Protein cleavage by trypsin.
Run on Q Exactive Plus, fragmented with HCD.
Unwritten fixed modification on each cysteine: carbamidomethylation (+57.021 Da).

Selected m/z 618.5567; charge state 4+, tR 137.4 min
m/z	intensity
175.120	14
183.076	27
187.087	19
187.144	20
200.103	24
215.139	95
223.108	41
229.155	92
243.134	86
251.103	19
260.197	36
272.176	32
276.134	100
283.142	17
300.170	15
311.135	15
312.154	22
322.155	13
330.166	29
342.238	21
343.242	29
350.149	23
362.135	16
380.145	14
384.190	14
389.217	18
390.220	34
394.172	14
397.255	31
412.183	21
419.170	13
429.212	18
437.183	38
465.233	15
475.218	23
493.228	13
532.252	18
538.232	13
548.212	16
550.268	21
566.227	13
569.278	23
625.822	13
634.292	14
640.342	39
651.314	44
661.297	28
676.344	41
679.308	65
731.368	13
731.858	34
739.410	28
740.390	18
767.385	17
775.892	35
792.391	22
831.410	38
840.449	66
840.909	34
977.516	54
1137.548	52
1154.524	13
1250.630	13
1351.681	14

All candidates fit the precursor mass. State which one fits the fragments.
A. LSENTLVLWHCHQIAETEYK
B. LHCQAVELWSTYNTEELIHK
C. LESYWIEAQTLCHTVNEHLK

Choice C (LESYWIEAQTLCHTVNEHLK).

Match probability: 0.99
Explained peaks: 200.103 = int(AQ), 215.139 = a(2), 223.108 = int(SY-28), 243.134 = b(2), 251.103 = int(SY), 260.197 = y(2), 272.176 = int(WI-28), 300.170 = int(WI), 312.154 = b(3)-18, 322.155 = int(YW-28), 330.166 = b(3), 350.149 = int(YW), 362.135 = int(ESY-18), 380.145 = int(ESY), 397.255 = y(3), 419.170 = int(SYW-18), 429.212 = int(WIE), 437.183 = int(SYW), 465.233 = a(4), 475.218 = b(4)-18, 493.228 = b(4), 550.268 = int(SYWI), 566.227 = int(ESYW), 569.278 = y(9)^2+, 625.822 = y(10)^2+, 640.342 = y(5), 651.314 = a(5), 661.297 = b(5)-18, 676.344 = y(11)^2+, 679.308 = b(5), 731.368 = y(12)-18^2+, 731.858 = y(12)-17^2+, 739.410 = y(6), 767.385 = y(13)-17^2+, 775.892 = y(13)^2+, 792.391 = b(6), 831.410 = y(14)-18^2+, 977.516 = y(8), 1137.548 = y(9), 1250.630 = y(10), 1351.681 = y(11)